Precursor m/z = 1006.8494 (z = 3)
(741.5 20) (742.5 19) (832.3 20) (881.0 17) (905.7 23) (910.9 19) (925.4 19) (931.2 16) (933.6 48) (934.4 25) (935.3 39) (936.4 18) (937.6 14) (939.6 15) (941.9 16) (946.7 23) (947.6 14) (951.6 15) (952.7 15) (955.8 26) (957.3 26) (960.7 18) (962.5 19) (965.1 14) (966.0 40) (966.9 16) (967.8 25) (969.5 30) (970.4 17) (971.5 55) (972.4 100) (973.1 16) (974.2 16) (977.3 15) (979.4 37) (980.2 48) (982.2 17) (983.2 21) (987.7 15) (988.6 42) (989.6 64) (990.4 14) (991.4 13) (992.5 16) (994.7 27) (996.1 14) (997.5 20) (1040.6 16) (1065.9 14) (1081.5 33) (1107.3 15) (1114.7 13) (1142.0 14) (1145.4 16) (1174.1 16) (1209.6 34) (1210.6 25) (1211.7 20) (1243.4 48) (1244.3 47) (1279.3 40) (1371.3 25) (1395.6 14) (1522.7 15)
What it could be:
  VPIPAGQVYAINDALSAEGAAEDYETILK (prob. 90%)
Modifications: none
Chemical formula: C135H212N32O46
Monoisotopic mass: 3017.5233 Da
Precursor mass error: +1.0 ppm
Intensity explained: 14%
Bond coverage: 4 of 28
Precursor neutral mass: 3017.526 Da
Order not fixed by the main ion series: V1-I11, N12-L15, S16-E18, G19-A20, A21-K29
Annotated peaks: 1209.6 is y11, 1081.5 is y9, 969.5 is b20 2+, 955.8 is y18 2+, 1210.6 is y11 isotope, 1371.3 is b27-H2O 2+, 905.7 is b18 2+, 992.5 is y8-H2O, 1522.7 is b15

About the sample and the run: The proteins had been digested by trypsin. Fragmentation by CID. Fragments were measured at unit resolution, so match them within 0.5 m/z.